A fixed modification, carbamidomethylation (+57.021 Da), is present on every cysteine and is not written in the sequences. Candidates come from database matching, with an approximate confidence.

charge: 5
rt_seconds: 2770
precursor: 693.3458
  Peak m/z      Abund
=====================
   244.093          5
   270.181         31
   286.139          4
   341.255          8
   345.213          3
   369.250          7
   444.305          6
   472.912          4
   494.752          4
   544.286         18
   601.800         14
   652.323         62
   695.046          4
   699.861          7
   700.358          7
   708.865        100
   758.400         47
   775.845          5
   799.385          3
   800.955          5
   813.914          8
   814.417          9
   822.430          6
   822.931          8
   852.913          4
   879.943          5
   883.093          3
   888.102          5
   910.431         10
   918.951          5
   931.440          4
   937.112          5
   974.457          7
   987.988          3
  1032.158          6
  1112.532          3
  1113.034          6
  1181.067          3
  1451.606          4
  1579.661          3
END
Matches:
1. LGVVN[Deamidated]GLM[Oxidation]TTVHSYTNDQVLTDVYHEDLRR | likely, 80%
2. LGVVNGLM[Oxidation]TTVHSYTN[Deamidated]DQVLTDVYHEDLRR | unlikely, 5%
The site of the modification is ambiguous.
Protein: Glyceraldehyde-3-phosphate dehydrogenase, plasmid (cbbGP, P50322)
Precursor neutral mass: 3461.693 Da
Labelled peaks (top candidate): 244.093 (internal DQ) | 270.181 (b3) | 286.139 (internal N[Deamidated]GL) | 341.255 (a4) | 369.250 (b4) | 444.305 (y3) | 472.912 (y11+++) | 494.752 (y7++) | 544.286 (y8++) | 601.800 (y9++) | 652.323 (y10++) | 699.861 (y11-H2O++) | 700.358 (y11-NH3++) | 708.865 (y11++) | 758.400 (y12++) | 813.914 (y13-NH3++) | 814.417 (y13-NH3++ iso1) | 822.430 (y13++) | 822.931 (y13++ iso1) | 852.913 (b16++) | 879.943 (y14++) | 888.102 (y22+++) | 910.431 (b17++) | 937.112 (y23+++) | 974.457 (b18++) | 1032.158 (y26+++) | 1112.532 (y18++) | 1113.034 (y18++ iso1) | 1181.067 (y19++)

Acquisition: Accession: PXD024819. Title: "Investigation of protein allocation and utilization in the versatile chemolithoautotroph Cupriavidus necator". The specimen is from Cupriavidus necator H16. Sample details: strain: H16 (DSM 428); genome: GCA_000009285.2; material: whole cells; setting: chemostat steady state; medium: minimal medium, ammonium limitation (fructose carbon source); dilution rate: 0.25 per hour. enzyme=trypsin. Peptides were fragmented with HCD and the spectra were recorded on Q Exactive HF.